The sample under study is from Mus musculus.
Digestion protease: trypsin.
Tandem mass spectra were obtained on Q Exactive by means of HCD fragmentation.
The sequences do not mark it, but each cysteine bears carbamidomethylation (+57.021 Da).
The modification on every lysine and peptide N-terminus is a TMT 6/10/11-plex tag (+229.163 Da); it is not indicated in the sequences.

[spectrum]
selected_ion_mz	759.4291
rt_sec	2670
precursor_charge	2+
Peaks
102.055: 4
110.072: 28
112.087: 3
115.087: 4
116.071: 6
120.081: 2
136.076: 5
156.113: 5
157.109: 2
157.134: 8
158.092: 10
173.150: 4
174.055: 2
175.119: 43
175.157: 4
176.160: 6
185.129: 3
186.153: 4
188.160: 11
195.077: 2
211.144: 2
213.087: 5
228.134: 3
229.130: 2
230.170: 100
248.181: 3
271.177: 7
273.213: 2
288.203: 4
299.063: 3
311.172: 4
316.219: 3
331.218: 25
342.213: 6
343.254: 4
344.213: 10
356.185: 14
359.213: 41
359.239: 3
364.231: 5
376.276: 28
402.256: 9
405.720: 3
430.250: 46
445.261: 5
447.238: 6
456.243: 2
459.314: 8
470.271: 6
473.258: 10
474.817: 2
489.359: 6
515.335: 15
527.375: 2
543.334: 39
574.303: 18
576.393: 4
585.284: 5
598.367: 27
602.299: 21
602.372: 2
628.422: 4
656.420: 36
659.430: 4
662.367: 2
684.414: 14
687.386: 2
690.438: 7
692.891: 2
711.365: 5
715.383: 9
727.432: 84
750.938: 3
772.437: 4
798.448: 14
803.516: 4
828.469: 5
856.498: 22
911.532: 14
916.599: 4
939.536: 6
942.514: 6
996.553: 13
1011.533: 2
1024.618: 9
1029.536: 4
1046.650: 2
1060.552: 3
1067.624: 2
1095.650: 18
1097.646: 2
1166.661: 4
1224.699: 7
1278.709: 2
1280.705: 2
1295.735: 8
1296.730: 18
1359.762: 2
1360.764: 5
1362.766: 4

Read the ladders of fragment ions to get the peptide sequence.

Precursor record: m/z 759.4291 | charge 2+ | neutral mass 1516.844 Da.

We read the y series from the C-terminus, starting from water plus a proton (19.018):
y1 175.119: +156.101 = R
y2 288.203: +113.084 = L/I
y3 359.239: +71.036 = A
y 515.335: +156.096 = a gap (could be R, or G + V, in either order)
y 662.367: +147.032 = M(+15.99)
MH+ - last y ion: 855.48 = unidentified residues

b series, read from the N-terminus, starting from a proton (1.007):
b1 359.213: +358.206 = E with the terminal +229.16
b2 430.250: +71.037 = A
b3 543.334: +113.084 = L/I
b4 656.420: +113.086 = L/I
b6 856.498: +200.078 = a gap (could be A + E, in either order)
b8 1060.552: +204.054 = a gap (could be G + M(+15.99), in either order)

Joining the ladders at b 1060.552 and y 515.335: 57.03 = G
Joining the ladders at b 1060.552 and y 359.239: 99.07 = V

So far the sequence reads EALL(200.078 Da)M[Oxidation]GVALR, with masses in place of the unread parts. Mass does not tell L from I, so L stands for either.

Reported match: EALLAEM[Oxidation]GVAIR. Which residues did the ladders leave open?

200.078: AE, 200.080 by calculation
Peptide mass: 1516.849 Da (calculated).

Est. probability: 0.90
What each peak is: [(102.055, "imm(E)"), (112.087, "imm(R-NH3)"), (157.109, "y1-H2O"), (158.092, "y1-NH3"), (175.119, "y1"), (228.134, "internal GVA"), (230.170, "tag ion"), (271.177, "y2-NH3"), (288.203, "y2"), (331.218, "a1"), (342.213, "y3-NH3"), (359.213, "b1"), (359.239, "y3"), (402.256, "a2"), (430.250, "b2"), (515.335, "y5"), (543.334, "b3"), (598.367, "y6-CH4SO"), (628.422, "a4"), (656.420, "b4"), (662.367, "y6"), (727.432, "precursor-CH4SO^2+"), (798.448, "y8-CH4SO"), (856.498, "b6"), (911.532, "y9-CH4SO"), (939.536, "b7-CH4SO"), (996.553, "b8-CH4SO"), (1024.618, "y10-CH4SO"), (1060.552, "b8"), (1095.650, "y11-CH4SO"), (1166.661, "b10-CH4SO")]